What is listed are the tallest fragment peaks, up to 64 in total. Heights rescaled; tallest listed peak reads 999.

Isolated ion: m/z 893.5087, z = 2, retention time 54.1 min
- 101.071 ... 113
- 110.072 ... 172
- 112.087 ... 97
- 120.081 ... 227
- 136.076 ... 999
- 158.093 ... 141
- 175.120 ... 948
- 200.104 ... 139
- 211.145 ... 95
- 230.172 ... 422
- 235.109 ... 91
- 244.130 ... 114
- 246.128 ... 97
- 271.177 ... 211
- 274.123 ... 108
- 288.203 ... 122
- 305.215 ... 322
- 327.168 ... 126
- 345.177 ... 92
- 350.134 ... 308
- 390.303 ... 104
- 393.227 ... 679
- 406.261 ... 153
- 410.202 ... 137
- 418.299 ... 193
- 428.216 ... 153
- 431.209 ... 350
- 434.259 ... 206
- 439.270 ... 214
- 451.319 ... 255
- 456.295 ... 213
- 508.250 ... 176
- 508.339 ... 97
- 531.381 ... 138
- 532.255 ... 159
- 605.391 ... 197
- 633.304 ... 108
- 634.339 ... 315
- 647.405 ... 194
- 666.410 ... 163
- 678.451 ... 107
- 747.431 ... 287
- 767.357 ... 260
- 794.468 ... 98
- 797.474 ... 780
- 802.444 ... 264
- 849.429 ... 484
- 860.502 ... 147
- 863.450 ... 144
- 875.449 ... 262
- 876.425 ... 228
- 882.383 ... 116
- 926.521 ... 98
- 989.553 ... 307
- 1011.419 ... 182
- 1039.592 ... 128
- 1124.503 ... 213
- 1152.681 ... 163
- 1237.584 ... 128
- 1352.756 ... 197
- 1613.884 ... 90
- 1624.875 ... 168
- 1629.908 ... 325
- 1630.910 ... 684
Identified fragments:
175.120  y1+
288.203  y2+
456.295  y4+
797.474  y7+
926.521  y8+
1039.592  y9+
1152.681  y10+
1352.756  y12+
434.259  b1+
634.339  b3+
747.431  b4+
860.502  b5+
989.553  b6+
158.093  y1-NH3+
271.177  y2-NH3+
439.270  y4-NH3+
406.261  a1+
112.087  Imm-R-NH3
305.215  tag ion
Candidates:
#1 [TMTpro]-EAELLEPLMPAIR (confident, 99%)
PTMs: a TMTpro tag on the N-terminus | Error: -0.1 ppm | Intensity explained: 34% | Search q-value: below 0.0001 | Protein: Coatomer subunit beta (Copb1, Q9JIF7) | Residues: 129-141 | Species: Mus musculus | Order taken from the database: A2-E3, P7-M9, P10-A11

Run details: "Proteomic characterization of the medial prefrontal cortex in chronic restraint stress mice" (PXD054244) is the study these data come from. The analysed material came from Mus musculus. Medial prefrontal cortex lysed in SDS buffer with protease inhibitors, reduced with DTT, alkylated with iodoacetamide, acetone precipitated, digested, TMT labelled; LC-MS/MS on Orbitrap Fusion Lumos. Sample details: material: medial prefrontal cortex. The proteins were cleaved with trypsin. Acquisition was done on Orbitrap Fusion Lumos.